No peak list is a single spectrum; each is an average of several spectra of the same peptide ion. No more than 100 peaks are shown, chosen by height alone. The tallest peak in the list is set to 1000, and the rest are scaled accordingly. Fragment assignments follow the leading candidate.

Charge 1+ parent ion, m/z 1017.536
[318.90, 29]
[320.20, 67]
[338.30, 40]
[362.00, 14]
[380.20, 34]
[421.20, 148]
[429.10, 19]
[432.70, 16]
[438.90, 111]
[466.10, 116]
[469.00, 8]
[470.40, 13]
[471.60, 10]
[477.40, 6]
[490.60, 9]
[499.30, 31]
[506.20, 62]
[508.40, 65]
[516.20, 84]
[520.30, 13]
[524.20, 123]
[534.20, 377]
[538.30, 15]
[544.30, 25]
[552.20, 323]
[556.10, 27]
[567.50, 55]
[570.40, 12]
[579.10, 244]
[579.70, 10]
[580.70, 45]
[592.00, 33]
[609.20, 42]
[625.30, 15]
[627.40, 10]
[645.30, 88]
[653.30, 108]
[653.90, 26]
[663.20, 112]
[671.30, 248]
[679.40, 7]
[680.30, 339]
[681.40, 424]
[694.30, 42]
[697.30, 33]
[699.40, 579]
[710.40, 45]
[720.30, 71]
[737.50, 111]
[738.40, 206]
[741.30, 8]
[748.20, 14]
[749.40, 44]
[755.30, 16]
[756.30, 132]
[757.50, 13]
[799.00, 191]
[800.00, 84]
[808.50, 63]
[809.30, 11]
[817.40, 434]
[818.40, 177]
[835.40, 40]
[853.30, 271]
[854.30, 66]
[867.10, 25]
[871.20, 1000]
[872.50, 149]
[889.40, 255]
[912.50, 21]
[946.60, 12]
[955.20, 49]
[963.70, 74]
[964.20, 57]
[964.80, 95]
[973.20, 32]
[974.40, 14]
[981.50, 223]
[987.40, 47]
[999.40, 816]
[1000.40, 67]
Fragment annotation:
mz,ion
466.10,y4
579.10,y5
680.30,y6
817.40,y7
552.20,b5
699.40,b6
756.30,b7
871.20,b8
663.20,y6-17
421.20,b4-18
534.20,b5-18
681.40,b6-18
738.40,b7-18
853.30,b8-18
524.20,a5
671.30,a6
999.40,parent-18
818.40,y7 M+1
854.30,b8-18 M+1
Best match: SLHTLFGDK [firm, 99%]
Mods: none; Formula: C46H72N12O14; Theoretical neutral mass: 1016.5291 Da; Explained intensity: 67%; Protein: Albumin (ALB, P02768); Protein positions: 89-97

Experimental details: Taxonomy: Homo sapiens. How were the ions fragmented? By CID. Fragments were measured at unit resolution, so match them within 0.5 m/z.